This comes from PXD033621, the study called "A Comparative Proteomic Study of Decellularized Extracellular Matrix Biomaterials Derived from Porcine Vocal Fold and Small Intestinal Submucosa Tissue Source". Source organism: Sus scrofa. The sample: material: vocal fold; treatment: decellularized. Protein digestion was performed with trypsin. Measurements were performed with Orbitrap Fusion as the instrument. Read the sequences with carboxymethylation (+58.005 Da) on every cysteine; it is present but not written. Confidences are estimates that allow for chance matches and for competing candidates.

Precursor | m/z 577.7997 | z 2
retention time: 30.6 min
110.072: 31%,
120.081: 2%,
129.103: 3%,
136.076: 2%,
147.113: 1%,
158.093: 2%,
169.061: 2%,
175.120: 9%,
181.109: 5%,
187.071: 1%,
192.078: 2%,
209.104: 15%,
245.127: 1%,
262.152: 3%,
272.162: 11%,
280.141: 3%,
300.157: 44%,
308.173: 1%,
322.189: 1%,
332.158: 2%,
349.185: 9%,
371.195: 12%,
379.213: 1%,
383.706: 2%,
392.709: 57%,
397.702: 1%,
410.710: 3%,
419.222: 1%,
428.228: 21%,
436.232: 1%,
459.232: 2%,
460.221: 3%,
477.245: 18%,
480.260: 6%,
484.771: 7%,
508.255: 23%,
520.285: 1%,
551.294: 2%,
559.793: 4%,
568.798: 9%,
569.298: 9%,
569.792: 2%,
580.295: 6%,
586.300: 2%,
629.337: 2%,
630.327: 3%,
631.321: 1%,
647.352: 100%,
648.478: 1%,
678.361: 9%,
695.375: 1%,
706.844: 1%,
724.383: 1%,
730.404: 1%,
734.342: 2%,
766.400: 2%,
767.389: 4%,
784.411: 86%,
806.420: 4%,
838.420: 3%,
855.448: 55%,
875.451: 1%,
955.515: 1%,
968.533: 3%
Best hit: (fo)-SALAHAVQSSR (85%); alternatively other (15%)
Modified residues: formylation on the N-terminus
Elemental formula: C47H79N17O17
Calculated monoisotopic mass: 1153.5840 Da
Error: +0.7 ppm
Bond coverage: 9 of 10
Residues the ladder does not order: A6-V7
Explained peaks: {"y6": 647.352, "y7": 784.411, "y7++": 392.709, "y8": 855.448, "b3": 300.157, "Imm-H": 110.072, "b5": 508.255, "y8++": 428.228, "y4": 477.245, "internal AH": 209.104, "b4": 371.195, "a3": 272.162, "precursor-H2O++ M+1": 569.298, "y3": 349.185, "y1": 175.120, "b7": 678.361, "precursor-H2O++": 568.798, "y9++": 484.771, "a5": 480.260, "internal AH-CO": 181.109, "b8": 806.420, "y7-NH3": 767.389, "internal AHA": 280.141, "y8-NH3": 838.420, "y2": 262.152, "y9": 968.533, "y6-NH3": 630.327, "y4-NH3": 460.221, "y7-H2O": 766.400, "b2-H2O": 169.061, "y1-NH3": 158.093, "y3-NH3": 332.158, "y6-H2O": 629.337, "y7-H2O++": 383.706, "y4-H2O": 459.232, "internal LAH": 322.189, "internal HAVQ": 436.232, "internal HAV": 308.173, "b2": 187.071, "b9-H2O": 875.451, "y10++": 520.285, "y8-H2O++": 419.222, "internal AHAV": 379.213, "y2-NH3": 245.127}